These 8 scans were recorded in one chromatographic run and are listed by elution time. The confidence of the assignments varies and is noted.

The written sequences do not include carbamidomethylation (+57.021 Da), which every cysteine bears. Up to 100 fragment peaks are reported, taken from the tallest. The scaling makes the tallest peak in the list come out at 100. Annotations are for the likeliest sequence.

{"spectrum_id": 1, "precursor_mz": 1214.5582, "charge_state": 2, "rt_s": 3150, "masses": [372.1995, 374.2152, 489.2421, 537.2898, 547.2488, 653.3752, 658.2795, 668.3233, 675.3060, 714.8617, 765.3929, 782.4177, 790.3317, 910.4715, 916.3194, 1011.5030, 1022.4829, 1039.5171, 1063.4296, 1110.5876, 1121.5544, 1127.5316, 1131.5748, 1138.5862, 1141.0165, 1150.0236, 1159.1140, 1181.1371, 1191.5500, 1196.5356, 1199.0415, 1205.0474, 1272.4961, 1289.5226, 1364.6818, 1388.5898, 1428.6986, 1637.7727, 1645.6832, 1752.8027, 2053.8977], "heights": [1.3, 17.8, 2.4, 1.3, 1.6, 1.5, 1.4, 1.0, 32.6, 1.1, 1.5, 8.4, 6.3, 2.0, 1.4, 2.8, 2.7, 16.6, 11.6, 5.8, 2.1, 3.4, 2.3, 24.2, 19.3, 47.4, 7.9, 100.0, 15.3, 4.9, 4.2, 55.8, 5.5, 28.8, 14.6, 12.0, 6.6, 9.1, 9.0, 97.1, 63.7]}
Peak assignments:
b16: 1752.8027
b19: 2053.8977
prec-18(2+): 1205.0474
y6: 675.3060
y12: 1289.5226
b10: 1138.5862
b21(2+): 1141.0165
y3: 374.2152
b9: 1039.5171
b12: 1364.6818
y13: 1388.5898
y10: 1063.4296
b15: 1637.7727
y15: 1645.6832
b7: 782.4177
y7: 790.3317
a10: 1110.5876
y12-17: 1272.4961
b9-17: 1022.4829
y4: 489.2421
b10-17: 1121.5544
b8: 910.4715
b6: 653.3752
b7-17: 765.3929
y6-17: 658.2795
b3: 372.1995
internal PALEQE: 668.3233
Best hit: SRQPALEQEVPESGEDGEDARQ picked at isotope +1, probability 99%
Bond coverage: 12 of 21 | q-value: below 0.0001 | Precursor neutral mass: 2427.102 Da (M+1 peak) | Stretches of unproven order: S1-Q3, P4-L6, P11-E12, S13-E15, G17-E18, A20-R21

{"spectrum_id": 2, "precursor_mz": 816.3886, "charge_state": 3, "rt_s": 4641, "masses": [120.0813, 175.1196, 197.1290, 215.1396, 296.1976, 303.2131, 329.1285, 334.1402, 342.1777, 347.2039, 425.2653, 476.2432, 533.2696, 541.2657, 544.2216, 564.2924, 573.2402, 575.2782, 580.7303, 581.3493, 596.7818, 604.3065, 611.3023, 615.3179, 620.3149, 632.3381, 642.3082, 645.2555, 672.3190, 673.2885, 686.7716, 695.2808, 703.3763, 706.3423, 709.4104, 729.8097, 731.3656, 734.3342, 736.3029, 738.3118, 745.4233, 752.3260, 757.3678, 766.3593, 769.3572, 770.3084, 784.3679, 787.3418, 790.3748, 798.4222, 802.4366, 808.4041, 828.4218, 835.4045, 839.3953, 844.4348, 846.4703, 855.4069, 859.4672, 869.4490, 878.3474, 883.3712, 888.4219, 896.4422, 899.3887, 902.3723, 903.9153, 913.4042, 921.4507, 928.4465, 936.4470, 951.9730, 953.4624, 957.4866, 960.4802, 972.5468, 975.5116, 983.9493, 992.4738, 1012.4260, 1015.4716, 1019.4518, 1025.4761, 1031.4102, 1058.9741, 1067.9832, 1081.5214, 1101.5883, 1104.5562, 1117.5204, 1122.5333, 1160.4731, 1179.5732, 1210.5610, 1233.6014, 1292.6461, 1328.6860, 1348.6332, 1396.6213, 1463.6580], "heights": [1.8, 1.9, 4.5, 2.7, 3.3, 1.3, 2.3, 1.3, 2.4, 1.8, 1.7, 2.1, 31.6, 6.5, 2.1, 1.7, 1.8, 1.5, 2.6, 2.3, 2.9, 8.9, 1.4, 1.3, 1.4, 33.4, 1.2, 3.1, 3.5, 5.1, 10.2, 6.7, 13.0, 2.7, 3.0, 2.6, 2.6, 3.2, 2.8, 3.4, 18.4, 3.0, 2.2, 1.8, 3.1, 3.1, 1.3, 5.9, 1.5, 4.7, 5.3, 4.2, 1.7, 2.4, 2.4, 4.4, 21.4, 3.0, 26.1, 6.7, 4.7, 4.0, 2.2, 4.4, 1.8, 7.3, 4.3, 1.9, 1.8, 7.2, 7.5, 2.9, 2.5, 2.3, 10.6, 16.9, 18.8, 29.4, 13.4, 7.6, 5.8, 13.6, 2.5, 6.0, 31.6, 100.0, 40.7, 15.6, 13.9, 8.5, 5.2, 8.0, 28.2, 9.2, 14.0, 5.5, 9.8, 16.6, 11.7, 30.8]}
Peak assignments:
y18-17(2+): 983.9493
y8: 859.4672
y9: 972.5468
y10: 1101.5883
y18(2+): 992.4738
y6: 703.3763
y18-64(2+): 960.4802
y5: 604.3065
y16(2+): 928.4465
y7: 802.4366
b12(2+): 673.2885
b17-17(2+): 913.4042
immonium F: 120.0813
b6-18: 573.2402
b3: 334.1402
y2: 303.2131
Best hit: EGFEGAM(ox)NEHNIEIGVVGEDRK picked at isotope +1, probability 90%
Bond coverage: 10 of 21 | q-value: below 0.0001 | Precursor neutral mass: 2446.144 Da (M+1 peak) | Stretches of unproven order: E1-F3, G5-A6, M7-I12, G18-D20, R21-K22

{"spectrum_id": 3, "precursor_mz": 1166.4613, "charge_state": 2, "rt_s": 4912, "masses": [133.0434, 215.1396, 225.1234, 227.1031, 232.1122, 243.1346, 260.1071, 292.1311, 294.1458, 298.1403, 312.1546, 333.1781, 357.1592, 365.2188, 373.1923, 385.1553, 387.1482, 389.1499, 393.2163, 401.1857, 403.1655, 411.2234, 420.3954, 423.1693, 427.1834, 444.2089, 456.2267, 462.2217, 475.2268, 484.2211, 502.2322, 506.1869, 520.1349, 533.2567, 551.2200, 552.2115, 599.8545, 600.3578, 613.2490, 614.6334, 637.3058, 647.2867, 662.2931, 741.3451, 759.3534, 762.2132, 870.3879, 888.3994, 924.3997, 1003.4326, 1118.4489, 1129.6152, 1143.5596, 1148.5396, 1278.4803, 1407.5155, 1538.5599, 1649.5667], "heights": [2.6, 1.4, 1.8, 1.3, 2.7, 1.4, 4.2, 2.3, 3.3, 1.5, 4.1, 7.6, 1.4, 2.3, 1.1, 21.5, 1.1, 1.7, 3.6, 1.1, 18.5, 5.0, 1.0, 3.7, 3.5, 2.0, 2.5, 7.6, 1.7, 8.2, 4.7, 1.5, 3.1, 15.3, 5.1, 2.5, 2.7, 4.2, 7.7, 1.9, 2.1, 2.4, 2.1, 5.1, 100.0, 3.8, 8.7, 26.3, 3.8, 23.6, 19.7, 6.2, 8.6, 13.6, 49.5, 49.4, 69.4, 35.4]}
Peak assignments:
y7: 759.3534
y13: 1538.5599
y11: 1278.4803
y12: 1407.5155
y8: 888.3994
y9: 1003.4326
b3-18: 385.1553
y10: 1118.4489
b3: 403.1655
y5: 533.2567
y8-18: 870.3879
b4-18: 484.2211
internal PEAEGE: 613.2490
y3: 333.1781
y4: 462.2217
y7-18: 741.3451
y10-17(2+): 551.2200
b4: 502.2322
internal CV: 260.1071
b7: 924.3997
internal CVY: 423.1693
internal EPEA: 427.1834
internal ECDD: 520.1349
internal CV-28: 232.1122
immonium C(cam): 133.0434
internal YQME: 552.2115
b5-18: 647.2867
internal YQ: 292.1311
y6: 662.2931
y4-18: 444.2089
b2-18: 225.1234
internal QME: 389.1499
internal PEA: 298.1403
b2: 243.1346
a2: 215.1396
internal EP: 227.1031
internal LCV: 373.1923
Best hit: ELCVYQMECDDEPEAEGEK picked at isotope +1, probability 99%
Bond coverage: 14 of 18 | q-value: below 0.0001 | Precursor neutral mass: 2330.908 Da (M+1 peak) | Stretches of unproven order: E1-L2, Y5-Q6, G17-K19

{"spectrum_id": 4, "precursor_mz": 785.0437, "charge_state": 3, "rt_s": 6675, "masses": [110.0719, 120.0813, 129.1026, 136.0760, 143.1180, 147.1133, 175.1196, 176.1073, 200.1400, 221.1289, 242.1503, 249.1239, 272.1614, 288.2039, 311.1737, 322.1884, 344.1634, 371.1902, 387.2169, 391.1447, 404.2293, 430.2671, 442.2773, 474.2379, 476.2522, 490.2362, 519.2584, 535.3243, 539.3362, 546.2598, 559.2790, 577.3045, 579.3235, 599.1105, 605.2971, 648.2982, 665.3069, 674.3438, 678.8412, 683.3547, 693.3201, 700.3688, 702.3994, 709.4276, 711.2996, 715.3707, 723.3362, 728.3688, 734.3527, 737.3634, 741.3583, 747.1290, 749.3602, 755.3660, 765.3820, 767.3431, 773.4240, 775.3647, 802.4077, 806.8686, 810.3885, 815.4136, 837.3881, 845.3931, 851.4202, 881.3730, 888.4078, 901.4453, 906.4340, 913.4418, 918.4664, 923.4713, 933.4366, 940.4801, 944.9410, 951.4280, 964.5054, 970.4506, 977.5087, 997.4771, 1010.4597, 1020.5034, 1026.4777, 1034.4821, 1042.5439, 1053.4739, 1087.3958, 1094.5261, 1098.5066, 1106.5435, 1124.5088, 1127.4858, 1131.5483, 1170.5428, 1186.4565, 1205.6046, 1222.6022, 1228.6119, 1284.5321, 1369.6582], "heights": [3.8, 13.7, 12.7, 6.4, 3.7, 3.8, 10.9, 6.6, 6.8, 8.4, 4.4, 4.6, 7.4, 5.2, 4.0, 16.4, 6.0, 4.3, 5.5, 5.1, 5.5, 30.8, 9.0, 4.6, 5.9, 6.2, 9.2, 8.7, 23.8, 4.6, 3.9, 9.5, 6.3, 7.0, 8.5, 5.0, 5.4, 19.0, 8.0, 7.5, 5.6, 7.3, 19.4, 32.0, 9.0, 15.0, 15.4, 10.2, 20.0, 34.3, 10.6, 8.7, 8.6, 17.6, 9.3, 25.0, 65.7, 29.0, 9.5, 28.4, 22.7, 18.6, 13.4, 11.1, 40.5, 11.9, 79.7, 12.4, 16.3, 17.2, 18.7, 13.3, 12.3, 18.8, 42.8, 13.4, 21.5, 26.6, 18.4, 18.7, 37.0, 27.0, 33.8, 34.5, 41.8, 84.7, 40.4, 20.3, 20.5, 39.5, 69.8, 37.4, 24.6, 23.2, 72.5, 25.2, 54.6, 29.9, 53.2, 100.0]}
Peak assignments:
b16(2+): 888.4078
y7: 773.4240
y10: 1106.5435
b18(2+): 1010.4597
y7-64: 709.4276
y4: 430.2671
y11: 1205.6046
y20-17(2+): 1094.5261
y9: 977.5087
y13(2+): 715.3707
immonium F: 120.0813
y1-18: 129.1026
y5: 577.3045
a2: 221.1289
y7(2+): 387.2169
b3-18: 391.1447
b2: 249.1239
immonium H: 110.0719
y1: 147.1133
Best hit: FTCN(deam)QTGLHSVEGFPVM(ox)PSVK picked at isotope +1, probability 55% / FTCNQTGLHSVEGFPVM(ox)PSVK picked at isotope +2, probability 20% / FTCNQ(deam)TGLHSVEGFPVM(ox)PSVK picked at isotope +1, probability 15%
Precursor neutral mass: 2352.109 Da (M+1 peak)

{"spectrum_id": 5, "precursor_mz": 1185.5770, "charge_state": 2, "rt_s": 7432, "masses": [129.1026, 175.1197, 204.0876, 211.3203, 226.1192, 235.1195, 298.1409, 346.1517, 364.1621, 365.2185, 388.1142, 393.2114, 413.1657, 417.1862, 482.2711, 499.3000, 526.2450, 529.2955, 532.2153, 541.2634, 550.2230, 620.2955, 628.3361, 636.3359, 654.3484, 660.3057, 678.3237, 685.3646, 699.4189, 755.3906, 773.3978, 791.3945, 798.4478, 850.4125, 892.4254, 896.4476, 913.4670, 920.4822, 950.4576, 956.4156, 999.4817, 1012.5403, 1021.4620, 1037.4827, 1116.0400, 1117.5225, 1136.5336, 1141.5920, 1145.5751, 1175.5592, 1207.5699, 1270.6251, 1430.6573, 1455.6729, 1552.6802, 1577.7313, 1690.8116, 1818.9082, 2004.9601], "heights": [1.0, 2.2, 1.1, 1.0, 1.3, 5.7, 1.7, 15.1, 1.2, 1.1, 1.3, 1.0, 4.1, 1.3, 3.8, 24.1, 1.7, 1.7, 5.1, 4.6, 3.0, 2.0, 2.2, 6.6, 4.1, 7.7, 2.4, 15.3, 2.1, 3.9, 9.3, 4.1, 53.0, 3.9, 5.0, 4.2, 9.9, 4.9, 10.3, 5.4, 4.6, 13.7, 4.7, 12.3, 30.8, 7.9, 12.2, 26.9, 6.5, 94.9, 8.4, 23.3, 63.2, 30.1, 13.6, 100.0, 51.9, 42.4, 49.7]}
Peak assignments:
y13: 1577.7313
prec-18(2+): 1175.5592
y12: 1430.6573
y7: 798.4478
y14: 1690.8116
y17: 2004.9601
y15: 1818.9082
y19(2+): 1116.0400
b12: 1455.6729
y10: 1141.5920
y4: 499.3000
y11: 1270.6251
y6: 685.3646
b3-18: 346.1517
y9: 1012.5403
b13-18: 1552.6802
y8: 913.4670
b7-18: 773.3978
b6-18: 660.3057
b2: 235.1195
b5-18: 532.2153
internal PEADK: 541.2634
y8-17: 896.4476
internal PEAD: 413.1657
b7: 791.3945
internal PEADKL: 654.3484
y4-17: 482.2711
b5: 550.2230
b6: 678.3237
y5: 628.3361
y1: 175.1197
internal PEA: 298.1409
internal PQ: 226.1192
b4-18: 417.1862
b3: 364.1621
Best hit: HPEADKLFCEEVDIGEPQVR picked at isotope +2, probability 99%
Bond coverage: 16 of 19 | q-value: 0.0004 | Precursor neutral mass: 2369.139 Da (M+2 peak) | Stretches of unproven order: A4-D5, P17-V19

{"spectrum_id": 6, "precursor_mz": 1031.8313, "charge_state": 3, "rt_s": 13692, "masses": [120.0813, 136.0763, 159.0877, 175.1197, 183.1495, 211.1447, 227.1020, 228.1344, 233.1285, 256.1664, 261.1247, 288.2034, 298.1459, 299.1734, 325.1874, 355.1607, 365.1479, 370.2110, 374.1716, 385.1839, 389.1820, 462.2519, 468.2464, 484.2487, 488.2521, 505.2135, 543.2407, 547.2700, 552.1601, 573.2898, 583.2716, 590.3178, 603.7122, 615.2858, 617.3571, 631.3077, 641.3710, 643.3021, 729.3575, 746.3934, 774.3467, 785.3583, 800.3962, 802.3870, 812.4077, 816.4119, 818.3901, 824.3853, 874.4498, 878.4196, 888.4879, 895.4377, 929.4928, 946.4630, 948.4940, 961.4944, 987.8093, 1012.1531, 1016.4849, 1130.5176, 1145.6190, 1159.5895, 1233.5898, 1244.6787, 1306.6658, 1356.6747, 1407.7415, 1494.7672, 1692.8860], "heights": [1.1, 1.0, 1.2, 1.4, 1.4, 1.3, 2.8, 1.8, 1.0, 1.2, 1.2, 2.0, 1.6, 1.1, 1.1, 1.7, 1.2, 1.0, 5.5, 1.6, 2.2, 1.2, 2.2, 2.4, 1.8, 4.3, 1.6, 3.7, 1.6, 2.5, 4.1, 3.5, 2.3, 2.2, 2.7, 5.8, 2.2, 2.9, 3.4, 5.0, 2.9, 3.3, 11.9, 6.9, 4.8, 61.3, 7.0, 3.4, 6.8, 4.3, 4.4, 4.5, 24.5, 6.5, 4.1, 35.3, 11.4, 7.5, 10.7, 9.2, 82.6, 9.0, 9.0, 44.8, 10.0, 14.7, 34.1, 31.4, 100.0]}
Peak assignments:
y7: 816.4119
y8: 929.4928
y11: 1306.6658
y10: 1159.5895
b9-64: 946.4630
b8: 895.4377
y5: 590.3178
y5-17: 573.2898
y4: 462.2519
immonium F: 120.0813
Best hit: GEPITIM(ox)HDFTSGSAPEFMVLPEQIDSK picked at isotope +1, probability 85% / anything else, probability 15%
Bond coverage: 7 of 27 | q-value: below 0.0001 | Precursor neutral mass: 3092.472 Da (M+1 peak) | Stretches of unproven order: G1-H8, D9-E17, M19-V20, P22-E23, I25-K28

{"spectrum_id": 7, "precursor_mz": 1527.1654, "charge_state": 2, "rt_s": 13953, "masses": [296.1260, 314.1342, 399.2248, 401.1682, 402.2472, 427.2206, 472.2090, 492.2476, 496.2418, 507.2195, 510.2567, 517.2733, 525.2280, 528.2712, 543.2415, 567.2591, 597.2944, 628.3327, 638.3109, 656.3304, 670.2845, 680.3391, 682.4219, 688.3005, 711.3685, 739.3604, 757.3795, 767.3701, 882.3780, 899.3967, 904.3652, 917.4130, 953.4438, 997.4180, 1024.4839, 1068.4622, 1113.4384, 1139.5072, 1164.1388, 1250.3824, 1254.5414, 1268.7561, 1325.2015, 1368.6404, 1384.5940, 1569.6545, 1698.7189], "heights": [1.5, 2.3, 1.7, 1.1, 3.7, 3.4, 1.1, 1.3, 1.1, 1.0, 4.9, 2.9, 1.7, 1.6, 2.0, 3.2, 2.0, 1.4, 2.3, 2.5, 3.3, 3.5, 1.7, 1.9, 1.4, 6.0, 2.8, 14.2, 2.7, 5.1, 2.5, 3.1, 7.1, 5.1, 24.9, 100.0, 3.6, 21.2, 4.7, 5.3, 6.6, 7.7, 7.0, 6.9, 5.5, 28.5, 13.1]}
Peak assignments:
y17(2+): 1068.4622
y12: 1569.6545
y8: 1024.4839
y9: 1139.5072
y6: 767.3701
y13: 1698.7189
y7: 953.4438
y10: 1254.5414
b8-18: 739.3604
b9-18: 899.3967
y3: 402.2472
y5: 680.3391
internal PSEL: 427.2206
internal PPGWE: 567.2591
b9: 917.4130
y4: 517.2733
b8: 757.3795
b7: 656.3304
b7-18: 638.3109
internal PSE: 314.1342
b6: 543.2415
internal PSELTC: 688.3005
b6-18: 525.2280
internal PSELT: 528.2712
internal PSE-18: 296.1260
a7: 628.3327
internal SPSE: 401.1682
Best hit: AASPSELTCPPGWEWEDDAWSYDINR picked at isotope +1, probability 99%
Bond coverage: 14 of 25 | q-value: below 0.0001 | Precursor neutral mass: 3052.316 Da (M+1 peak) | Stretches of unproven order: A1-E6, P10-W13, W15-E16, I24-R26

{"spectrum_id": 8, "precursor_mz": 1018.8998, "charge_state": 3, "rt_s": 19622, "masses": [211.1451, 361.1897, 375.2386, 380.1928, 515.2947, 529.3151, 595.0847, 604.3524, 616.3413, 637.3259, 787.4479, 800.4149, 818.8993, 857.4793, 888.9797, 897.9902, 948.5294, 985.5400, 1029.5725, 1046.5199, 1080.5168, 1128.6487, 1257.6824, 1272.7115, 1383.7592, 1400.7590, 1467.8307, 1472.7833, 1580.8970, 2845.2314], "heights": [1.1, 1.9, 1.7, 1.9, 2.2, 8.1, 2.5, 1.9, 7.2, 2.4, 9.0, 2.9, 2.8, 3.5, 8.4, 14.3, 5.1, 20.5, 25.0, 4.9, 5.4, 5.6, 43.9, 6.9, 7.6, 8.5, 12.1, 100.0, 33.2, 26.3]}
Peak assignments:
y14: 1472.7833
b10: 1257.6824
b13: 1580.8970
b8: 1029.5725
y9: 985.5400
b12: 1467.8307
b6: 787.4479
y5: 529.3151
y6: 616.3413
b9: 1128.6487
y8: 857.4793
b8(2+): 515.2947
y3: 375.2386
internal PL: 211.1451
Best hit: REFLQILEVEPLLPAGYVQQLSPGISR picked at isotope +2, probability 90%
Bond coverage: 11 of 26 | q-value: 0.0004 | Precursor neutral mass: 3053.678 Da (M+2 peak) | Stretches of unproven order: R1-I6, L7-E8, P11-L12, P14-V18, Q20-L21, P23-G24, I25-R27

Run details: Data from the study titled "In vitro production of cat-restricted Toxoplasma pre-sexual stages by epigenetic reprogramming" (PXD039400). Species in the dataset: Homo sapiens and Toxoplasma gondii RH. Conditions of this sample: strain: RH AP2XII-1 mAID / AP2XI-2 mAID; material: infected human foreskin fibroblast cells; genotype: AP2XII-1 and AP2XI-2 conditional double knockdown (auxin-inducible degron); treatment: indole-3-acetic acid (AP2 depletion); time: 48 h; medium: DMEM with 10% fetal bovine serum. The protein sample was treated with trypsin for digestion. What were the spectra measured on? Q Exactive HF.